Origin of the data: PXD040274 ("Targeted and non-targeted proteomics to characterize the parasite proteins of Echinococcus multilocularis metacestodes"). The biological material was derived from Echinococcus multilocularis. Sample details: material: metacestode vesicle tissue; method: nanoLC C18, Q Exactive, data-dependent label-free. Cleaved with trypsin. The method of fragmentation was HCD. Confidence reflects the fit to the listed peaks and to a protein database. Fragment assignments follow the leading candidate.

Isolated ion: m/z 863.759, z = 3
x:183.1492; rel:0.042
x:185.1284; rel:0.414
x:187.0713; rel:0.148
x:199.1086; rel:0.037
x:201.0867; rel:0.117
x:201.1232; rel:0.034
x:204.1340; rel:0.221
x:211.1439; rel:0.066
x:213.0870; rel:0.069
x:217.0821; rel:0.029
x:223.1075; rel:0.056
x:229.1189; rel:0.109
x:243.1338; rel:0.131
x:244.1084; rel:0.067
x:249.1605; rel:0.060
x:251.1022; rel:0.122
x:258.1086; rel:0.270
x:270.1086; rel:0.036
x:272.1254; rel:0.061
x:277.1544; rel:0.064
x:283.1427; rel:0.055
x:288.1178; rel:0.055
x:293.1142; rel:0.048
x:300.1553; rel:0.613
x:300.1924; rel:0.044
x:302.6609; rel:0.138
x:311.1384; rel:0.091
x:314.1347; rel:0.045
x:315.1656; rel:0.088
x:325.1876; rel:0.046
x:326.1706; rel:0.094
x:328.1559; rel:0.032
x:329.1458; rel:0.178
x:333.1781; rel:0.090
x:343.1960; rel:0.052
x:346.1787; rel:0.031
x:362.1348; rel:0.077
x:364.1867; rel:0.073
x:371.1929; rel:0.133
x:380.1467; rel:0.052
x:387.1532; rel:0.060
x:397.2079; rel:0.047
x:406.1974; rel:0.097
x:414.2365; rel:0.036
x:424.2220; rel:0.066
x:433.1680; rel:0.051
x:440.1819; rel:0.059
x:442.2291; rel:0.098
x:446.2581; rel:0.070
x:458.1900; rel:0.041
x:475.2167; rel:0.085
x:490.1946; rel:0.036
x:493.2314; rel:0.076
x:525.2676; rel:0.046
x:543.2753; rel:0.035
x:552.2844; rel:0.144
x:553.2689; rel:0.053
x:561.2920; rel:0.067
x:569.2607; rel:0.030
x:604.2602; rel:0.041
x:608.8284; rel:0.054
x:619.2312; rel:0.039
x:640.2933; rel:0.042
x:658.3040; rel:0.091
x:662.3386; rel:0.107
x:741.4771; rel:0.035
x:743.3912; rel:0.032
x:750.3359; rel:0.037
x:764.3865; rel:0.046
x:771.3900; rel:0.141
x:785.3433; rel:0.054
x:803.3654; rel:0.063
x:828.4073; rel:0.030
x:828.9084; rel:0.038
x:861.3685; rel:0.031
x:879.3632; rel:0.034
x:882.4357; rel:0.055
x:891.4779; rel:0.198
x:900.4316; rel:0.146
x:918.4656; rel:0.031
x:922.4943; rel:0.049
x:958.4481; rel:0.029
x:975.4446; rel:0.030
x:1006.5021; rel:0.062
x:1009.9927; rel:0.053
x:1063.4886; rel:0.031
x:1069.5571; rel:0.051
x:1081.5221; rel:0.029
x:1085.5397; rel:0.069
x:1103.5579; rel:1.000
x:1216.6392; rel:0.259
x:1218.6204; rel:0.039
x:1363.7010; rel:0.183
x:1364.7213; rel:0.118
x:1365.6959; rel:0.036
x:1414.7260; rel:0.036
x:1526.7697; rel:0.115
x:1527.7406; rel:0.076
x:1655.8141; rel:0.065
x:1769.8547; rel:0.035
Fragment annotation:
- y2, 204.1340
- y3, 333.1781
- y4, 446.2581
- y5, 561.2920
- y6, 662.3386
- y8, 891.4779
- y9, 1006.5021
- y10, 1103.5579
- y10++, 552.2844
- y11, 1216.6392
- y11++, 608.8284
- y12, 1363.7010
- y13, 1526.7697
- y14, 1655.8141
- y14++, 828.4073
- y17++, 1009.9927
- b2, 185.1284
- b3, 300.1553
- b4, 371.1929
- b5, 442.2291
- b7, 658.3040
- b10, 1063.4886
- y3-H2O, 315.1656
- y5-H2O, 543.2753
- y10-H2O, 1085.5397
- b5-H2O, 424.2220
- b6-H2O, 553.2689
- b7-H2O, 640.2933
- b8-H2O, 803.3654
- a4, 343.1960
- a5, 414.2365
- int LP-CO, 183.1492
- int DA, 187.0713
- int AE, 201.0867
- int LD-CO, 201.1232
- int LP, 211.1439
- int PD, 213.0870
- int ES, 217.0821
- int SY-CO, 223.1075
- int LD, 229.1189
- int LE, 243.1338
- int YL-CO, 249.1605
- int SY, 251.1022
- int DAA, 258.1086
- int AES-H2O, 270.1086
- int AAE, 272.1254
- int YL, 277.1544
- int YF-CO, 283.1427
- int AES, 288.1178
- int EY, 293.1142
- int YF, 311.1384
- int PDT, 314.1347
- int LPD, 326.1706
- int SYL-H2O, 346.1787
- int ESY-H2O, 362.1348
- int SYL, 364.1867
- int ESY, 380.1467
- int DAAE, 387.1532
- int YLE, 406.1974
- int EYF, 440.1819
- int ESYL, 493.2314
- int YLEY, 569.2607
- y14++ 13C, 828.9084
Rank 1: ALDAAESYLEYFLPDTKTDIEGK
Confidence in the match: confident, 99%
Close rivals: none in contention
Modified residues: none | Explained intensity: 77% | Bond coverage: 18 of 22 | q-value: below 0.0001 | Taxon: Echinococcus multilocularis | Order not fixed by the main ion series: A1-L2, Y8-L9, T16-K17, G22-K23